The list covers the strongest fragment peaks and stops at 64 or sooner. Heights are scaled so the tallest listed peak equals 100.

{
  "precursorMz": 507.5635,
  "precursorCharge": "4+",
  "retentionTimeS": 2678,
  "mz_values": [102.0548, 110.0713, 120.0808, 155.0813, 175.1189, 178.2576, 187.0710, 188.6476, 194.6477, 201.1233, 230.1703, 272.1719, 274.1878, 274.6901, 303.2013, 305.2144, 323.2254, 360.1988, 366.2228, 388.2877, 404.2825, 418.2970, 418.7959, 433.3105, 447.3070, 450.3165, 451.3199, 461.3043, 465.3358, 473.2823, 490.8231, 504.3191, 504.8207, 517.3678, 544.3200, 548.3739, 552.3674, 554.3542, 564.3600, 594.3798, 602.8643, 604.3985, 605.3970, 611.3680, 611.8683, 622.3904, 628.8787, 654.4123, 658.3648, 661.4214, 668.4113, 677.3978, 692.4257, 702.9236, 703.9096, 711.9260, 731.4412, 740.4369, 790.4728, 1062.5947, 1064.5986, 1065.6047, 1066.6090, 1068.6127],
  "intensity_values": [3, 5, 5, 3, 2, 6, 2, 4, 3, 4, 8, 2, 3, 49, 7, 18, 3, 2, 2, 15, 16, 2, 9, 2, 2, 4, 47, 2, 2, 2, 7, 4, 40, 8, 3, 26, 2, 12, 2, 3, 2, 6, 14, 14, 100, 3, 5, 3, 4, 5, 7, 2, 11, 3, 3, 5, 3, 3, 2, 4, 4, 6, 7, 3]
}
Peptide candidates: {"[+304.2071]-VK[+304.2071]GDVDISGPK[+304.2071]": "firm"}
Formula: C72[13C]21H158N16[15N]6O26
Calculated monoisotopic mass: 2026.2244 Da
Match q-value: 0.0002
Organism: Mus musculus
Precursor neutral mass: 2026.225 Da
Labelled peaks: b6²⁺ at 611.8683; y2²⁺ at 274.6901; y1 at 451.3199; b4²⁺ at 504.8207; y2 at 548.3739; tag ion at 305.2144; b1 at 404.2825; y3 at 605.3970; b5²⁺ at 554.3542; y4 at 692.4257; b2²⁺ at 418.7959; b7²⁺ at 668.4113; y3²⁺ at 303.2013; b8²⁺ at 711.9260; IS internal at 201.1233; b8-H2O²⁺ at 702.9236; b9²⁺ at 740.4369; GP internal at 155.0813; b3²⁺ at 447.3070; b6-H2O²⁺ at 602.8643; y1-H2O at 433.3105

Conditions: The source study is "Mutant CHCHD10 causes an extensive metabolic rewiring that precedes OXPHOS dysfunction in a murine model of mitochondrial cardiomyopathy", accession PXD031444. Sample from Mus musculus. Sample details: material: heart. The peptides result from digestion with trypsin. Fragmentation was carried out by HCD, with Orbitrap Fusion Lumos as the instrument.